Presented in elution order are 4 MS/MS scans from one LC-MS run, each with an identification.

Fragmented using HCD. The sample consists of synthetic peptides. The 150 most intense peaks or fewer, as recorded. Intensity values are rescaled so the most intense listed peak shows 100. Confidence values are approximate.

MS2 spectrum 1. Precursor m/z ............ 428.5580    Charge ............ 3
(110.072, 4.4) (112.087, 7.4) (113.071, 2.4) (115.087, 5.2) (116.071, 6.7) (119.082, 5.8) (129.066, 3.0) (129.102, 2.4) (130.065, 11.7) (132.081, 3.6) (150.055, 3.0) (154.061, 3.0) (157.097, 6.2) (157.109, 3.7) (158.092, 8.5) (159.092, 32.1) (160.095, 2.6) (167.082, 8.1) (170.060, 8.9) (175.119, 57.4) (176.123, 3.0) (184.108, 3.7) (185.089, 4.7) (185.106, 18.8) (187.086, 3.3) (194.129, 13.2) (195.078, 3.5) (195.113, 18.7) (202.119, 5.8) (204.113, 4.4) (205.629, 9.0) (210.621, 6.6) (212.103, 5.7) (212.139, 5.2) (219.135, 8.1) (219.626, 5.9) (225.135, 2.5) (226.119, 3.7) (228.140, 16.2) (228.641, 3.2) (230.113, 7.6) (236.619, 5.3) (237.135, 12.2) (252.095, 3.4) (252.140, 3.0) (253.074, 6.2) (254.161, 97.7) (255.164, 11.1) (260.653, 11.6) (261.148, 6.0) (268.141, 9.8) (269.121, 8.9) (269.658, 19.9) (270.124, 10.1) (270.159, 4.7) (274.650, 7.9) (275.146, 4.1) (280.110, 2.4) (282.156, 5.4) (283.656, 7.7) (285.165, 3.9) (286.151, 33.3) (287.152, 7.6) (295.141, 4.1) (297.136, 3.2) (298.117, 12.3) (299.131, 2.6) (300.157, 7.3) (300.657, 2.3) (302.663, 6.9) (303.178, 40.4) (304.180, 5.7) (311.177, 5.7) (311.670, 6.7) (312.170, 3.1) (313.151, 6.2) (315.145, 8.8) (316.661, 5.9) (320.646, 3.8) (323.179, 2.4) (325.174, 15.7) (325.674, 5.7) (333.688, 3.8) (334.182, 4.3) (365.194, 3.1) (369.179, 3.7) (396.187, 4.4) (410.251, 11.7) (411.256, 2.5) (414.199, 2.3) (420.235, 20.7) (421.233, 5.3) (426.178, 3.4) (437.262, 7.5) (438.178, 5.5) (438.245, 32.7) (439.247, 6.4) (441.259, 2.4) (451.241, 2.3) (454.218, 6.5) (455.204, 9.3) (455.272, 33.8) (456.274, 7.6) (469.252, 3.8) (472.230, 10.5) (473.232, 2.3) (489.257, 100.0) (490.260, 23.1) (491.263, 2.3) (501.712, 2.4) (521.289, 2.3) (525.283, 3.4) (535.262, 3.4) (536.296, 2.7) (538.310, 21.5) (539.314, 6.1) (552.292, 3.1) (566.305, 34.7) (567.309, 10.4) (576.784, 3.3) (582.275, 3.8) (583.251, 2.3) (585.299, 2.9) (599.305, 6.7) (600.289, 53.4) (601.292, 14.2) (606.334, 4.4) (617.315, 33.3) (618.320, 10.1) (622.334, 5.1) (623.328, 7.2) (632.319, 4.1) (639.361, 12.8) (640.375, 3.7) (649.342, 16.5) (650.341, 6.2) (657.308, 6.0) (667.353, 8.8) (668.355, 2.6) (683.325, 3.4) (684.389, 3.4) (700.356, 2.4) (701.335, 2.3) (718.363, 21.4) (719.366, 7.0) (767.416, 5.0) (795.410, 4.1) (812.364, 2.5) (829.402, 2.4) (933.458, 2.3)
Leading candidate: PRPSQTQWQR
P(correct): 0.99
Runners-up: none found
Ion assignments:
112.087  R-17 immonium
157.109  y_1-18
158.092  y_1-17
159.092  W immonium
160.095  W immonium M+1
175.119  y_1
176.123  y_1 M+1
202.119  internal QT-28
210.621  b_4-18^2
212.103  internal QT-18
219.626  b_4^2
230.113  internal QT
236.619  y_3-17^2
237.135  b_2-17
254.161  b_2
255.164  b_2 M+1
274.650  b_5-18^2
275.146  b_5-17^2
283.656  b_5^2
285.165  y_2-18
286.151  y_2-17
287.152  internal QW-28
295.141  internal PSQ-18
303.178  y_2
304.180  y_2 M+1
313.151  internal PSQ
315.145  internal QW
325.174  b_6-18^2
325.674  b_6-18^2 M+1
334.182  b_6^2
410.251  a_4
411.256  a_4 M+1
414.199  internal PSQT
420.235  b_4-18
438.245  b_4
439.247  b_4 M+1
469.252  internal RPSQ
472.230  y_3-17
473.232  y_3-17 M+1
489.257  y_3
490.260  y_3 M+1
491.263  y_3 M+2
538.310  a_5
539.314  a_5 M+1
566.305  b_5
567.309  b_5 M+1
585.299  y_9-17^2
599.305  y_4-18
600.289  y_4-17
601.292  y_4-17 M+1
617.315  y_4
618.320  y_4 M+1
639.361  a_6
649.342  b_6-18
650.341  b_6-18 M+1
667.353  b_6
668.355  b_6 M+1
700.356  y_5-18
701.335  y_5-17
718.363  y_5
719.366  y_5 M+1
767.416  a_7
795.410  b_7
829.402  y_6-17
933.458  y_7

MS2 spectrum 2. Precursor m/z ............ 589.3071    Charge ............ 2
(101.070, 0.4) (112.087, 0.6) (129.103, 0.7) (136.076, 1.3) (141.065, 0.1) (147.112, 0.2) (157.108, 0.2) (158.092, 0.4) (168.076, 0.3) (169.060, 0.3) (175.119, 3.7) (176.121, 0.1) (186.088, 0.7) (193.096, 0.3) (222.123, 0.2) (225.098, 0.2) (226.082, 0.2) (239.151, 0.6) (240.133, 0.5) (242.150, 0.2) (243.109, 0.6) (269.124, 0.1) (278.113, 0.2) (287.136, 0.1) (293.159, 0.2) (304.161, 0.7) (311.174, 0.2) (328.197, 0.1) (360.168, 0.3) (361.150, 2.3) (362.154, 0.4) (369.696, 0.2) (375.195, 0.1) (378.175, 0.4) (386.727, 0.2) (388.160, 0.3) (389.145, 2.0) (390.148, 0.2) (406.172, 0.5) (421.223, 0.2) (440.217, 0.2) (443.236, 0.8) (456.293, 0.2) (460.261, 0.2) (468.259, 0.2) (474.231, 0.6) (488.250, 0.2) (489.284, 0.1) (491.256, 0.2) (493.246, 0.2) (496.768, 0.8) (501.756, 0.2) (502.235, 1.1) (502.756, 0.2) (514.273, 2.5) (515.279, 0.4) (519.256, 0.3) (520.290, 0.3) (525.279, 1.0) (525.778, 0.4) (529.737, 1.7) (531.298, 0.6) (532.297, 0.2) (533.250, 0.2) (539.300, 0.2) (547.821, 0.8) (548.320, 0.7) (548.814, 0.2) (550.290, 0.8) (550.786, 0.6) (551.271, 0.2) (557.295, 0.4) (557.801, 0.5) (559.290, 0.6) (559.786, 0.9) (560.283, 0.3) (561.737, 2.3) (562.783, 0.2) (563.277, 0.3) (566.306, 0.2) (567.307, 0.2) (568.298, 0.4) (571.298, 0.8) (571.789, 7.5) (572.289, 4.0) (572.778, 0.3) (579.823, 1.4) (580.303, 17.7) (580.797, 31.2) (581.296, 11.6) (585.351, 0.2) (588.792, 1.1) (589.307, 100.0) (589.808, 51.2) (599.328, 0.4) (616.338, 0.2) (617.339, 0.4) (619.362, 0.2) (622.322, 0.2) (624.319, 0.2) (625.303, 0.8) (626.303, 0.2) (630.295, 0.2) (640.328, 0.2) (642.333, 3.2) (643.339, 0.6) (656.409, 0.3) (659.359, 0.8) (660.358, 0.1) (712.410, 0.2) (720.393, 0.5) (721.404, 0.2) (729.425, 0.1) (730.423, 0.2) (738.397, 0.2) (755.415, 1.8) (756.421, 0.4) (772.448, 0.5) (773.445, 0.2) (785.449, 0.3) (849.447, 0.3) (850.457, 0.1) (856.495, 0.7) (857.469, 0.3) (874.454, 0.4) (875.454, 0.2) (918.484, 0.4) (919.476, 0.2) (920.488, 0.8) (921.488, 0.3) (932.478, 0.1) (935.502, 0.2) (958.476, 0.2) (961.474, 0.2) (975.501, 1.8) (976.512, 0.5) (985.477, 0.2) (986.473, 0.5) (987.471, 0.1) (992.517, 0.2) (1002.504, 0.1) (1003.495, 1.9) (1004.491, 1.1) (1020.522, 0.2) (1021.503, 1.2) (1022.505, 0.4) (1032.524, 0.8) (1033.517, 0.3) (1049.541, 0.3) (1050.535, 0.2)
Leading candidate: QGGYLQARER
P(correct): 0.99
Runners-up: none found
Ion assignments:
101.070  a_1
112.087  R-17 immonium
136.076  Y immonium
157.108  y_1-18
158.092  a_2
168.076  b_2-18
169.060  b_2-17
175.119  y_1
176.121  y_1 M+1
186.088  b_2
225.098  b_3-18
226.082  b_3-17
242.150  internal LQ
243.109  b_3
278.113  internal GGY
287.136  y_2-17
304.161  y_2
378.175  a_4
386.727  y_6^2
388.160  b_4-18
389.145  b_4-17
390.148  b_4-17 M+1
406.172  b_4
443.236  y_3-17
460.261  y_3
468.259  y_7^2
488.250  y_8-17^2
493.246  b_9-18^2
496.768  y_8^2
502.235  b_5-17
514.273  y_4-17
515.279  y_4-17 M+1
519.256  b_5
525.279  y_9^2
525.778  y_9^2 M+1
531.298  y_4
532.297  y_4 M+1
580.303  p-18^2
580.797  p-17^2
581.296  p-17^2 M+1
589.307  p^2
589.808  p^2 M+1
630.295  b_6-17
642.333  y_5-17
643.339  y_5-17 M+1
659.359  y_5
660.358  y_5 M+1
755.415  y_6-17
756.421  y_6-17 M+1
772.448  y_6
773.445  y_6 M+1
874.454  b_8
875.454  b_8 M+1
918.484  y_7-17
935.502  y_7
975.501  y_8-17
976.512  y_8-17 M+1
985.477  b_9-18
986.473  b_9-17
987.471  b_9-17 M+1
1003.495  b_9
1004.491  b_9 M+1
1032.524  y_9-17
1049.541  y_9
1050.535  y_9 M+1

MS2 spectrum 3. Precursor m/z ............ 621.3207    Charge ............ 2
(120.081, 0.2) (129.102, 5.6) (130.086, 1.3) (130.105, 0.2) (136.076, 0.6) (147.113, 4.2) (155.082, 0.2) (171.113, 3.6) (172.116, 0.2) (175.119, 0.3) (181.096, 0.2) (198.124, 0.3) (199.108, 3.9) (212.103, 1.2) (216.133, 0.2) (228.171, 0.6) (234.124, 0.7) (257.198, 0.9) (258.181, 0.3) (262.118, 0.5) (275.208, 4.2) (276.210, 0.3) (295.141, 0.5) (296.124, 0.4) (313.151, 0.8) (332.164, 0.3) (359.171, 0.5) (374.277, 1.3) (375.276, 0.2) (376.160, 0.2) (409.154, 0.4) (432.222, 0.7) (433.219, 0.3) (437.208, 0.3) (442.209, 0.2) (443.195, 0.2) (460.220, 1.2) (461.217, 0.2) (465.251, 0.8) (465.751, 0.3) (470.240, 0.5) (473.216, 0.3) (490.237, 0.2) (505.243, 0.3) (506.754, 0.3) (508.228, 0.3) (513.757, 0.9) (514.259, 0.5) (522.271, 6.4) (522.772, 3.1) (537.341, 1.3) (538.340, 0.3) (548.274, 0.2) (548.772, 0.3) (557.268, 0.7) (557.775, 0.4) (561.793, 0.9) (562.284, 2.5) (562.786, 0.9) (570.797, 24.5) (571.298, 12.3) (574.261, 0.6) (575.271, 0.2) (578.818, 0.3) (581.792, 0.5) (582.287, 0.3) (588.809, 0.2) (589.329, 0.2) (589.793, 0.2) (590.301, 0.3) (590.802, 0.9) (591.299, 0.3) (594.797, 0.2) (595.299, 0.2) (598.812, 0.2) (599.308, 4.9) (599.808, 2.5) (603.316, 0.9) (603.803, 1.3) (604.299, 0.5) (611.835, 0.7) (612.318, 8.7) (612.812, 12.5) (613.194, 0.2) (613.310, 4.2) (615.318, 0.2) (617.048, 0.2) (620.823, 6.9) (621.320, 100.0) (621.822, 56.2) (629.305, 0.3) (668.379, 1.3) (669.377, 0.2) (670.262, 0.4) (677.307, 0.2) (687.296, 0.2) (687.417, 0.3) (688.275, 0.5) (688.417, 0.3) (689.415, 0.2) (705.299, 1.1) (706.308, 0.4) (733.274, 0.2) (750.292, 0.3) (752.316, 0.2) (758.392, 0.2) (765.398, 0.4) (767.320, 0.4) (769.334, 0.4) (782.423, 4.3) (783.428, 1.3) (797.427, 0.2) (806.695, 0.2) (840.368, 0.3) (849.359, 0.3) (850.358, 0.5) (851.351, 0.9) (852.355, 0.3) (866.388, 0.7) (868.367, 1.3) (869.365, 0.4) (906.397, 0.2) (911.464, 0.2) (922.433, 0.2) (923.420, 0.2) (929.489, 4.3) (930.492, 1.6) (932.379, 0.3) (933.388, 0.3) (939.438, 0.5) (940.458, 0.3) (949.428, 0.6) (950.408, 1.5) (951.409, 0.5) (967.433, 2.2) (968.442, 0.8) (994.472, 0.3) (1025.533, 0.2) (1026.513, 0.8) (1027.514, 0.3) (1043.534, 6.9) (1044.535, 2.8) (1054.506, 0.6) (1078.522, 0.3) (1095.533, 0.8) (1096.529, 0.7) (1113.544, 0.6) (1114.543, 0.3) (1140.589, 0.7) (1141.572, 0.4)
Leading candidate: TPNFNMYVKK
P(correct): 0.99
Runners-up: none found
Ion assignments:
120.081  F immonium
129.102  y_1-18
130.086  y_1-17
130.105  y_1-18 M+1
136.076  Y immonium
147.113  y_1
171.113  a_2
172.116  a_2 M+1
181.096  b_2-18
199.108  b_2
212.103  internal PN
228.171  internal VK
234.124  internal NF-28
257.198  y_2-18
258.181  y_2-17
262.118  internal NF
275.208  y_2
276.210  y_2 M+1
295.141  b_3-18
296.124  b_3-17
313.151  b_3
359.171  internal PNF
374.277  y_3
375.276  y_3 M+1
376.160  internal NFN
409.154  internal NMY
432.222  a_4
442.209  b_4-18
443.195  b_4-17
460.220  b_4
465.251  y_7^2
465.751  y_7^2 M+1
473.216  internal PNFN
513.757  y_8-17^2
514.259  y_8-17^2 M+1
522.271  y_8^2
522.772  y_8^2 M+1
537.341  y_4
538.340  y_4 M+1
548.274  b_9^2
562.284  y_9-17^2
562.786  y_9-17^2 M+1
570.797  y_9^2
571.298  y_9^2 M+1
574.261  b_5
612.318  p-18^2
612.812  p-17^2
613.310  p-17^2 M+1
621.320  p^2
621.822  p^2 M+1
668.379  y_5
669.377  y_5 M+1
677.307  a_6
687.296  b_6-18
688.275  b_6-17
705.299  b_6
706.308  b_6 M+1
765.398  y_6-17
767.320  internal PNFNMY
782.423  y_6
783.428  y_6 M+1
840.368  a_7
850.358  b_7-18
868.367  b_7
869.365  b_7 M+1
929.489  y_7
930.492  y_7 M+1
939.438  a_8
949.428  b_8-18
950.408  b_8-17
951.409  b_8-17 M+1
967.433  b_8
968.442  b_8 M+1
1026.513  y_8-17
1027.514  y_8-17 M+1
1043.534  y_8
1044.535  y_8 M+1
1095.533  b_9
1096.529  b_9 M+1
1140.589  y_9

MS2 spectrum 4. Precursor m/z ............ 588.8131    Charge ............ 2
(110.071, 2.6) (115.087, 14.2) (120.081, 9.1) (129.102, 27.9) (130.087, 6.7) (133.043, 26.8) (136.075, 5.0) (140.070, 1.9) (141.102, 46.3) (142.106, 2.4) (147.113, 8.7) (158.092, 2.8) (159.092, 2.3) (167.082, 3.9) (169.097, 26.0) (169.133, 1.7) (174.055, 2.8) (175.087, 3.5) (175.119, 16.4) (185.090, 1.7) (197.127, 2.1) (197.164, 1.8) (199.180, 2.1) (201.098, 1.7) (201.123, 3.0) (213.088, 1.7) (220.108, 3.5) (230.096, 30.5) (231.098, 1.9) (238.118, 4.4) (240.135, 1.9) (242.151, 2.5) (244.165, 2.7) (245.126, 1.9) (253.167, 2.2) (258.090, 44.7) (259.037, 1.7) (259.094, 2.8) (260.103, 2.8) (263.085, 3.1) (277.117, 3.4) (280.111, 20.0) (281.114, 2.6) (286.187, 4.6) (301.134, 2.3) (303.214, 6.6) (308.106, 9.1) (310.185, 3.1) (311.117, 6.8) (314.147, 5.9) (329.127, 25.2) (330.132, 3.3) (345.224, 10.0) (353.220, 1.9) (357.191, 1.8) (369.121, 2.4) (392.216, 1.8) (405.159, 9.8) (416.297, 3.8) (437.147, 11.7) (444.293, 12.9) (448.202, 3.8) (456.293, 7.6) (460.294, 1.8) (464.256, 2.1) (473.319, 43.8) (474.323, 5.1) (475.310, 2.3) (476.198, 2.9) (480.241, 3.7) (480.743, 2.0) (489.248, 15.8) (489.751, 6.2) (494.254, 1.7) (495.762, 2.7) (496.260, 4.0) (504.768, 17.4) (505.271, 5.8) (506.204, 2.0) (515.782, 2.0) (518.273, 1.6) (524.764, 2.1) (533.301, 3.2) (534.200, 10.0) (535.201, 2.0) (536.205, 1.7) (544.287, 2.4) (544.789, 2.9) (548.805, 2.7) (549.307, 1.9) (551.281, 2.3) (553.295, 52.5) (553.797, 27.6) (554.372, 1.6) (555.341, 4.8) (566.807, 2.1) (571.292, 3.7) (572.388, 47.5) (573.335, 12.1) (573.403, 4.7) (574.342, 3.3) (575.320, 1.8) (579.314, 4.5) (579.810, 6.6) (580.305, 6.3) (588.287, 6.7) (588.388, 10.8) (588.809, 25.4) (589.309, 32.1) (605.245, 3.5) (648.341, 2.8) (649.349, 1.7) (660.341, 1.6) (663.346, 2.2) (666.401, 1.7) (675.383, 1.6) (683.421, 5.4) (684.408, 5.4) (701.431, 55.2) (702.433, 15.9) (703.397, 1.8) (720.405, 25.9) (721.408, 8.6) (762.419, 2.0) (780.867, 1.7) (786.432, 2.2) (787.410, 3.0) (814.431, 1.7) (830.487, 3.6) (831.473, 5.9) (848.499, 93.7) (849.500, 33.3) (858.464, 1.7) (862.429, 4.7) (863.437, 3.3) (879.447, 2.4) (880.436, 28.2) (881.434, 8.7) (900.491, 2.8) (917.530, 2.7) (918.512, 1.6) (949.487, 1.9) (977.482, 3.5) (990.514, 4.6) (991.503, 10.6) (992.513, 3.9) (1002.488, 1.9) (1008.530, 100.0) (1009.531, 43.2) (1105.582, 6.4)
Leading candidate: APC[Carbamidomethyl]FEVGLRK
P(correct): 0.99
Runners-up: none found
Ion assignments:
120.081  F immonium
129.102  y_1-18
130.087  y_1-17
133.043  C(cam) immonium
141.102  a_2
142.106  a_2 M+1
147.113  y_1
169.097  b_2
230.096  internal PC[Carbamidomethyl]-28
231.098  internal PC[Carbamidomethyl]-28 M+1
258.090  internal PC[Carbamidomethyl]
259.094  internal PC[Carbamidomethyl] M+1
277.117  internal FE
280.111  internal C[Carbamidomethyl]F-28
281.114  internal C[Carbamidomethyl]F-28 M+1
286.187  y_2-17
301.134  a_3
303.214  y_2
308.106  internal C[Carbamidomethyl]F
311.117  b_3-18
329.127  b_3
330.132  b_3 M+1
405.159  internal PC[Carbamidomethyl]F
416.297  y_3
437.147  internal C[Carbamidomethyl]FE
448.202  a_4
456.293  y_4-17
473.319  y_4
474.323  y_4 M+1
476.198  b_4
495.762  y_8-18^2
496.260  y_8-17^2
504.768  y_8^2
505.271  y_8^2 M+1
534.200  internal PC[Carbamidomethyl]FE
535.201  internal PC[Carbamidomethyl]FE M+1
544.287  y_9-18^2
544.789  y_9-18^2 M+1
553.295  y_9^2
553.797  y_9^2 M+1
572.388  y_5
579.810  p-18^2
588.809  p^2
589.309  p^2 M+1
683.421  y_6-18
684.408  y_6-17
701.431  y_6
702.433  y_6 M+1
830.487  y_7-18
831.473  y_7-17
848.499  y_7
849.500  y_7 M+1
990.514  y_8-18
991.503  y_8-17
992.513  y_8-17 M+1
1008.530  y_8
1009.531  y_8 M+1
1105.582  y_9